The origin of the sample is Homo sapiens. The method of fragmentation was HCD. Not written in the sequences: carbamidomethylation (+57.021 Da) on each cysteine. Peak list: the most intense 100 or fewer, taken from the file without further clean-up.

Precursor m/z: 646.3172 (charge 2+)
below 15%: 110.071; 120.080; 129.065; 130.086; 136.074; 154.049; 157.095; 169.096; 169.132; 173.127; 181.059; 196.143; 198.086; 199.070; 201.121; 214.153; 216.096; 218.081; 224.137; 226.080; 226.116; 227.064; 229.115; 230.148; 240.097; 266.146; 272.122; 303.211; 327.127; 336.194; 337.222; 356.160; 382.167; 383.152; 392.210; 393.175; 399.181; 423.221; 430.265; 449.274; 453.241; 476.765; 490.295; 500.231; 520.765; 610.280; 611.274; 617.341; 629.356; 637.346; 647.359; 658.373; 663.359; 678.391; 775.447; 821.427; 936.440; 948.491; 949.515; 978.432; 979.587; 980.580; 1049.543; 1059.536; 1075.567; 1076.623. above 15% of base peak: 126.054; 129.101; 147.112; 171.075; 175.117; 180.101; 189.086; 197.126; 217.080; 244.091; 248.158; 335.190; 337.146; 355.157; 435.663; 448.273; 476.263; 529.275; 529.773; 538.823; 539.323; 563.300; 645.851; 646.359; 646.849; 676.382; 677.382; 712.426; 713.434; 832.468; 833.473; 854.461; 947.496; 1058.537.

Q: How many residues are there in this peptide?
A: Peptide length = 12 residues.

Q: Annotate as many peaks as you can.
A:
mz,ion
147.112,y1
248.158,y2
335.190,y3
448.273,y4
563.300,y5
676.382,y6
775.447,y7
832.468,y8
947.496,y9
217.080,b2
129.101,y1-H2O
130.086,y1-NH3
230.148,y2-H2O
430.265,y4-H2O
658.373,y6-H2O
1058.537,y10-NH3
529.275,y10-H2O 2+
199.070,b2-H2O
327.127,b3-H2O
189.086,a2
157.095,int. GV
173.127,int. LS-CO
201.121,int. LS
216.096,int. QD-CO
229.115,int. LD
244.091,int. QD
272.122,int. DGV
218.081,b2 13C
336.194,y3 13C
449.274,y4 13C
529.773,y10-H2O 2+ 13C
677.382,y6 13C
678.391,y6 13C2
833.473,y8 13C
948.491,y9 13C
1059.536,y10-NH3 13C

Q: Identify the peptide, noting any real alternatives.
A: SEQDGVLDLSTK
Est. probability: 0.99

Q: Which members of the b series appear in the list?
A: b2.

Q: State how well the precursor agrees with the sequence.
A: The computed m/z is 646.3224; the error is therefore -8.1 ppm.